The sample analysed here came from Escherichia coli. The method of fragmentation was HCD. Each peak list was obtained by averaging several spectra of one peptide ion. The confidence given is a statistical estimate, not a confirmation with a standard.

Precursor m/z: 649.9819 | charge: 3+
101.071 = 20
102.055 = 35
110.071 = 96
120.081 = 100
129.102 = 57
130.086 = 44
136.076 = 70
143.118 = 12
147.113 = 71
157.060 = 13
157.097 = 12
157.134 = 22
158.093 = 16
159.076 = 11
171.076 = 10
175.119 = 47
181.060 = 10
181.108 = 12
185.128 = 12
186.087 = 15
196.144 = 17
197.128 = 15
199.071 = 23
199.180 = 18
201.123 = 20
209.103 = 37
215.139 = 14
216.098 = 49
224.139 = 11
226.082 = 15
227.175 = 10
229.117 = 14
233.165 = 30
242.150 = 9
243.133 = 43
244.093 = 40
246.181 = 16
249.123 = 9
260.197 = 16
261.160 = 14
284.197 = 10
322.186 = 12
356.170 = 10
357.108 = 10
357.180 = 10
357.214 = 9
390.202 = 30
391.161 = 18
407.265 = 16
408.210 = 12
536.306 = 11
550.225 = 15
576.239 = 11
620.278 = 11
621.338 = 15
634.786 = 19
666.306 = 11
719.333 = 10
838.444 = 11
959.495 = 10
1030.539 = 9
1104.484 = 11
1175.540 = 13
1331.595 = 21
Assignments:
147.113: y1 +K
246.181: y2 +V
1104.484: y9
666.306: y12++ +GVA
244.093: b2 +NE
391.161: b3 +F
129.102: y1-H2O
130.086: y1-NH3
357.214: y3-NH3
226.082: b2-H2O
216.098: a2
284.197: internal-IIG
390.202: internal-EFI
101.071: immonium Q
102.055: immonium E
120.081: immonium F
136.076: immonium Y
Assignment: NEFIIGVAYDSDIDQVK with a sodium ion in place of a proton (+21.982 Da); the site is not settled, probability 0.90
Protein: Small-conductance mechanosensitive channel (mscS, P0C0S1) | Position in protein: 186-202